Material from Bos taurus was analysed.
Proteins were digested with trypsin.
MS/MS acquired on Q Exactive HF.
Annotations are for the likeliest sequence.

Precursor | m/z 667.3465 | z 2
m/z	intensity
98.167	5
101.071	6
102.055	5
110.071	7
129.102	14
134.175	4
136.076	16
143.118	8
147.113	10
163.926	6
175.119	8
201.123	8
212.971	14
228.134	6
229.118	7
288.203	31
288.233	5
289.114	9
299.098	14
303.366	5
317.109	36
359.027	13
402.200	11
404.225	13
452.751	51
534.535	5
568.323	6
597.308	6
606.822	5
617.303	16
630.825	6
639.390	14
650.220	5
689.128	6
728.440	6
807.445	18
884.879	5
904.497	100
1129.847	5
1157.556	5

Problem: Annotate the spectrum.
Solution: [(175.119, "y1 +R"), (288.203, "y2 +L"), (597.308, "y5 +GHD"), (807.445, "y7 +PL"), (404.225, "y7++"), (904.497, "y8 +P"), (452.751, "y8++"), (317.109, "b3 +DSN"), (299.098, "b3-H2O"), (289.114, "a3"), (201.123, "internal DL-CO"), (228.134, "internal NI"), (229.118, "internal DL"), (617.303, "internal PPLGHD"), (110.071, "imm H")]

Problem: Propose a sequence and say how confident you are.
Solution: DSNIPPLGHDLR
How sure: near certain

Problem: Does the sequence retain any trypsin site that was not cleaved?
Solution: None present.

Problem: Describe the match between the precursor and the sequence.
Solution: Theoretical m/z 667.3466; mass error -0.1 ppm.

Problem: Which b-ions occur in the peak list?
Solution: b3.